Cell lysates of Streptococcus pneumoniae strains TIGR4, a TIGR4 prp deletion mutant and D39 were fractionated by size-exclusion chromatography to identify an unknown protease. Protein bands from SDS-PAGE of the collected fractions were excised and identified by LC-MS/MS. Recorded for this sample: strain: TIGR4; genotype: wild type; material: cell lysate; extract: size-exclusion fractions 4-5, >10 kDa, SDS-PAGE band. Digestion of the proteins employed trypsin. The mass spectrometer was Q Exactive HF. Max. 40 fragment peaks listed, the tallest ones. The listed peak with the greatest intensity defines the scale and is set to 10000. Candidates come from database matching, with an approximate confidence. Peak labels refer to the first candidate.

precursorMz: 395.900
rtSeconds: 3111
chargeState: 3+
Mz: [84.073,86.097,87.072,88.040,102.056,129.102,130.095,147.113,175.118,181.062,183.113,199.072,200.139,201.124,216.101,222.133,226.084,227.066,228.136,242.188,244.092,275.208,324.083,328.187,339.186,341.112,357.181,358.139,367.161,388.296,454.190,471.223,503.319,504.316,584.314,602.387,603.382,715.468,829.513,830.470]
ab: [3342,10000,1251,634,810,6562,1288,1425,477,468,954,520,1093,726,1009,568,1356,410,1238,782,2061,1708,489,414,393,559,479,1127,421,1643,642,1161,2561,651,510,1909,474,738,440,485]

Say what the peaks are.
y1 147.11
y2 275.21
y3 388.30
y4 503.32
y5 602.39
y6 715.47
y7 829.51
b2 228.14
b3 357.18
b4 471.22
b5 584.31
y1-H2O 129.10
b4-NH3 454.19
a2 200.14
internal NE-CO 216.10
internal NE-H2O 226.08
internal LK 242.19
internal NE 244.09
internal LVD 328.19
internal NEN 358.14
Imm-L/I 86.10
Imm-D 88.04
Imm-E 102.06

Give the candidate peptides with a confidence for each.
INENLVDLKK [99%]